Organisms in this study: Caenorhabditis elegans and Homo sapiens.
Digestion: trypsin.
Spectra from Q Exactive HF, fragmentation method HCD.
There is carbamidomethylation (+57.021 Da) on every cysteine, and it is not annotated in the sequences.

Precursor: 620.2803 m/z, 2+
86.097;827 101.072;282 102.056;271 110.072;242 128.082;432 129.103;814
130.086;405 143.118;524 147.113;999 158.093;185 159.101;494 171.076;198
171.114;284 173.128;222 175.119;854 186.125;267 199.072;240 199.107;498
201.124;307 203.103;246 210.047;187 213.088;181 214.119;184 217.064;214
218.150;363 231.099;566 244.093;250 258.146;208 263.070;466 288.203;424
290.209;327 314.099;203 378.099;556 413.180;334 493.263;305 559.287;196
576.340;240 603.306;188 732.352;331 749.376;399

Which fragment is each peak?
86.097 imm(L/I)
101.072 imm(Q)
129.103 y1-H2O
130.086 y1-NH3
147.113 y1
199.072 b2-CH4SO
201.124 y2-NH3
218.150 y2
263.070 b2
314.099 b3-CH4SO
378.099 b3
493.263 y5
603.306 y6-H2O
732.352 y7-NH3
749.376 y7

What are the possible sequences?
M[Oxidation]DDIQQSTSAK
Assignment confidence: 99%
Runners-up: none

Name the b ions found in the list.
b2 and b3.